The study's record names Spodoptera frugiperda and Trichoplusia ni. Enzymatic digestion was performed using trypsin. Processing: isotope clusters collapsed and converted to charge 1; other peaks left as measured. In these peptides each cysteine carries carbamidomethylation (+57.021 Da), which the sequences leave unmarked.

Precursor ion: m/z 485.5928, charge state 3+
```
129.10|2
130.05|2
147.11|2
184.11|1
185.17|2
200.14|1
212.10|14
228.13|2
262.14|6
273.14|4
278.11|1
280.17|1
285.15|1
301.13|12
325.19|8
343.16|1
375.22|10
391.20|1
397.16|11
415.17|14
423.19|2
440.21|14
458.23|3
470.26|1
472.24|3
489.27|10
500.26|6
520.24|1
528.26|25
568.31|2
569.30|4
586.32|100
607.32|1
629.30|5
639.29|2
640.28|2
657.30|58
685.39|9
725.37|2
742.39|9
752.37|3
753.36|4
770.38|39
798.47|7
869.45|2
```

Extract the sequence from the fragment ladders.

A neutral mass of 1453.757 Da follows from the precursor at m/z 485.5928 with charge 3+.

y ladder as read from the C-terminus, with water plus a proton (19.018) as the base:
y1 147.11: +128.09 = K
y2 262.14: +115.03 = D
y3 375.22: +113.08 = L/I
y4 489.27: +114.05 = N
y5 586.32: +97.05 = P
y6 685.39: +99.07 = V
y7 798.47: +113.08 = L/I
Last y ion to MH+: 656.29 = a gap, not read here

b ladder as read from the N-terminus, with a proton (1.007) as the base:
b2 301.13: +300.12 = a gap, perhaps H + Y, or N + W
b3 415.17: +114.04 = N
b4 528.26: +113.09 = L/I
b5 657.30: +129.04 = E
b6 770.38: +113.08 = L/I
b7 869.45: +99.07 = V

Combined: [gap 300.12]NLELVPNLDK. These steps give only the mass of each gap. Any L could be I.

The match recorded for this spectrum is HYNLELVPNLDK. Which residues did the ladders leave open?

Gap 300.12 -> HY (300.122)
The peptide's calculated mass is 1453.757 Da.

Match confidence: 99%
Fragment matches: y5 586.32, b5 657.30, b6 770.38, b4 528.26, b3 415.17, int. PNLD 440.21, int. PN 212.10, b2 301.13, b3-H2O 397.16, y4 489.27, y3 375.22, y6 685.39, a6 742.39, int. PNL 325.19, y7 798.47, a4 500.26, y2 262.14, a5 629.30, a2 273.14, b6-NH3 753.36, y5-NH3 569.30, y4-NH3 472.24, b6-H2O 752.37, y1 147.11, y5-H2O 568.31, b5-NH3 640.28, b5-H2O 639.29, int. NL 228.13, y1-H2O 129.10, b7 869.45, int. YNLE 520.24, int. PN-CO 184.11, y5-NH3++ 285.15, int. NLD 343.16, int. NLEL 470.26, int. YN 278.11, int. NL-CO 200.14, int. YNL 391.20